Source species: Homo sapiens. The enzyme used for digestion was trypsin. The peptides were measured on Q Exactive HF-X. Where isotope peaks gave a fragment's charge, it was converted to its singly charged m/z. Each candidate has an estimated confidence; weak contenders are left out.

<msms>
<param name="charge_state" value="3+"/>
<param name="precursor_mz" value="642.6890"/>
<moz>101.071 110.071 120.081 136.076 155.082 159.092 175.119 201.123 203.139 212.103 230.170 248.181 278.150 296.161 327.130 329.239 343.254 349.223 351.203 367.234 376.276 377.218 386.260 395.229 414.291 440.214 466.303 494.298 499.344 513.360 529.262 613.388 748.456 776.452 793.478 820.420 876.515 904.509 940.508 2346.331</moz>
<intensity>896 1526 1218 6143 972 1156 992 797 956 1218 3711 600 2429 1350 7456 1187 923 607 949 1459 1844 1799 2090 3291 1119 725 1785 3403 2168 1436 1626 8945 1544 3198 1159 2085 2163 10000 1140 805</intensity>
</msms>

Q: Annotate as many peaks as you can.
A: 203.139 (y2 +LA), 529.262 (y6), 329.239 (b1 +[TMT6plex]-V), 386.260 (b2 +G), 499.344 (b3 +I), 613.388 (b4 +N), 776.452 (b5 +Y), 904.509 (b6 +Q), 748.456 (a5), 876.515 (a6), 155.082 (internal PG), 201.123 (internal TV), 212.103 (internal PGG), 278.150 (internal PPT-H2O), 296.161 (internal PPT), 327.130 (internal PGGD), 395.229 (internal PPTV), 440.214 (internal PGGDL), 494.298 (internal PPTVV), 101.071 (imm. Q), 136.076 (imm. Y), 230.170 (tag ion)

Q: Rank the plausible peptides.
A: [TMT6plex]-VGINYQPPTVVPGGDLA
ID confidence: 0.99

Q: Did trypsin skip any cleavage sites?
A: No site was missed.